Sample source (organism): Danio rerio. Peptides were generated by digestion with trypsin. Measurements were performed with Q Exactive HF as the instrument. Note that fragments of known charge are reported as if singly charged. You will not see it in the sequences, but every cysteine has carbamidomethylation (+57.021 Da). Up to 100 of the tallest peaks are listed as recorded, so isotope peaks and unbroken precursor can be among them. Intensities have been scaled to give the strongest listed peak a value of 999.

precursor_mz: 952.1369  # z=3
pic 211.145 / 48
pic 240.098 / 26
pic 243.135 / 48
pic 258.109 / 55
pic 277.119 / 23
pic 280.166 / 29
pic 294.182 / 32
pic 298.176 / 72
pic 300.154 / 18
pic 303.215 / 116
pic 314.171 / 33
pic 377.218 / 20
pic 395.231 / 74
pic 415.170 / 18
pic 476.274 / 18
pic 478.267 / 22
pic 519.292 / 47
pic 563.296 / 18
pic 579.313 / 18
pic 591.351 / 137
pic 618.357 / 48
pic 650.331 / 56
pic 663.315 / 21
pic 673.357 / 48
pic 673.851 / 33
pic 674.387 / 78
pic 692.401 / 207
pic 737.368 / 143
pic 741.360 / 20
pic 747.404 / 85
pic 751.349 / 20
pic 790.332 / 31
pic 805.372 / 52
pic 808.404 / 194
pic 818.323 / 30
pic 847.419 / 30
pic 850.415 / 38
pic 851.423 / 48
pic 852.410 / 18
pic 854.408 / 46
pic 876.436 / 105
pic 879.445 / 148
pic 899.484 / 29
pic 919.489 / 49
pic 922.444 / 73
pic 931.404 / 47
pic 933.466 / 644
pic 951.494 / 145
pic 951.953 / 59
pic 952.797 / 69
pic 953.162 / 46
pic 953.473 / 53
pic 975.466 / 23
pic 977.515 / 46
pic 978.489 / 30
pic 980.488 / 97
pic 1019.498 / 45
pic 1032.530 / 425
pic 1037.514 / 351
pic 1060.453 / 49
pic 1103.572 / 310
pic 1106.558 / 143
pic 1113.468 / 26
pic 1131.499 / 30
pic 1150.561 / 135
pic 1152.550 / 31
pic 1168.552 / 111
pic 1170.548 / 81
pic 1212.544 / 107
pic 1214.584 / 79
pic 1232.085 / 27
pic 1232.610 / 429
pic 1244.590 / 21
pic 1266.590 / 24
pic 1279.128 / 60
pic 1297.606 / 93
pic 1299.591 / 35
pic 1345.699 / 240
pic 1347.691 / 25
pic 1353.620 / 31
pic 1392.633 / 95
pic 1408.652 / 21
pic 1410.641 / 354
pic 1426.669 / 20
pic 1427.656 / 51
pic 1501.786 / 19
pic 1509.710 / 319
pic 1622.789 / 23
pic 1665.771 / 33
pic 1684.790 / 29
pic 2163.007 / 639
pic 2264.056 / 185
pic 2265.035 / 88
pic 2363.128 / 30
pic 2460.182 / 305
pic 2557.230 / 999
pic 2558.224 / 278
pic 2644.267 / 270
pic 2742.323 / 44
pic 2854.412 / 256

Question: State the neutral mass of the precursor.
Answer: 2853.389 Da, found by subtracting 1.00728 from the m/z and multiplying the difference by 3.

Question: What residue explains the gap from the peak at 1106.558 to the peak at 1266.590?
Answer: Observed 160.032, residue mass 160.031, matched to cysteine (C) with carbamidomethylation.

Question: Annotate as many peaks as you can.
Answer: 211.145 is b(2); 243.135 is IE internal; 280.166 is b(3)-18; 294.182 is PPV internal; 298.176 is b(3); 300.154 is EAV internal; 303.215 is y(2); 314.171 is IEA internal; 377.218 is b(4)-18; 395.231 is b(4); 478.267 is PSPPV internal; 519.292 is y(4); 579.313 is PSPPVT internal; 591.351 is b(6); 618.357 is y(5); 673.357 is y(12)^2; 674.387 is b(7)-18; 692.401 is b(7); 747.404 is y(6); 876.436 is y(7); 933.466 is y(8); 977.515 is b(10); 1032.530 is y(9); 1103.572 is y(10); 1106.558 is b(11); 1232.610 is y(11); 1266.590 is b(12); 1279.128 is y(24)^2; 1345.699 is y(12); 1353.620 is b(13); 1392.633 is b(14)-18; 1410.641 is b(14); 1501.786 is y(14); 1509.710 is b(15); 1622.789 is b(16); 2163.007 is y(20); 2264.056 is y(21); 2363.128 is y(22); 2460.182 is y(23); 2557.230 is y(24); 2558.224 is y(24) iso1; 2644.267 is y(25); 2854.412 is prec

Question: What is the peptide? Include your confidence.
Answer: LPSPPVTPGMECSGVIEAVGEEVTDRK - 0.98

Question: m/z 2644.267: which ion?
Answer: m/z 2644.267: y(25), the last 25 residues (SPPVTPGMECSGVIEAVGEEVTDRK), charge 1+.

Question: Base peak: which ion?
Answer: m/z 2557.230 is assigned as y(24), that is, the last 24 residues (PPVTPGMECSGVIEAVGEEVTDRK), charge 1+.